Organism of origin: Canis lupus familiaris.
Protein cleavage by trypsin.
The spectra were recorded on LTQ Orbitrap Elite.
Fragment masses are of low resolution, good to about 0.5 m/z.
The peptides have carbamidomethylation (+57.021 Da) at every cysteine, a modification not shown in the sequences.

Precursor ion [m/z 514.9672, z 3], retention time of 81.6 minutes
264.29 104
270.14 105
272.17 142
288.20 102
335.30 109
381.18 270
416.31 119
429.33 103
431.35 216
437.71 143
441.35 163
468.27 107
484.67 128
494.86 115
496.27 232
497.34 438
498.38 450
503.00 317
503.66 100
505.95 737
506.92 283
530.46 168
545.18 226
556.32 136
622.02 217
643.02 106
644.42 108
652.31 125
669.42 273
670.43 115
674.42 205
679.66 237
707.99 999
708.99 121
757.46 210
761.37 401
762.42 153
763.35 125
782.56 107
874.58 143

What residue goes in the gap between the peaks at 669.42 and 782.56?
Delta = 113.14; match: leucine or isoleucine (L/I) (residue mass 113.08).

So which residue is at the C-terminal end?
Arginine [R].

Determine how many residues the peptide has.
The peptide is 14 residues long.

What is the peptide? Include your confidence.
KGDAIALLSEEKIR
Probability: 99%

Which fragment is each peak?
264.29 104 n/a
270.14 105 n/a
272.17 142 n/a
288.20 102 y2
335.30 109 b7++
381.18 270 y6++
416.31 119 y3
429.33 103 n/a
431.35 216 n/a
437.71 143 y7++
441.35 163 n/a
468.27 107 b5-NH3
484.67 128 n/a
494.86 115 n/a
496.27 232 n/a
497.34 438 n/a
498.38 450 n/a
503.00 317 n/a
503.66 100 n/a
505.95 737 n/a
506.92 283 n/a
530.46 168 n/a
545.18 226 n/a
556.32 136 b6
622.02 217 y11++
643.02 106 n/a
644.42 108 n/a
652.31 125 n/a
669.42 273 b7
670.43 115 b7 13C
674.42 205 y5
679.66 237 y12++
707.99 999 y13++
708.99 121 n/a
757.46 210 n/a
761.37 401 y6
762.42 153 y6 13C
763.35 125 n/a
782.56 107 b8
874.58 143 y7

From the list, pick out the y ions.
y2, y3, y5, y6, y7, y11, y12 and y13.

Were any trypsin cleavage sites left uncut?
2, located after K1 and K12.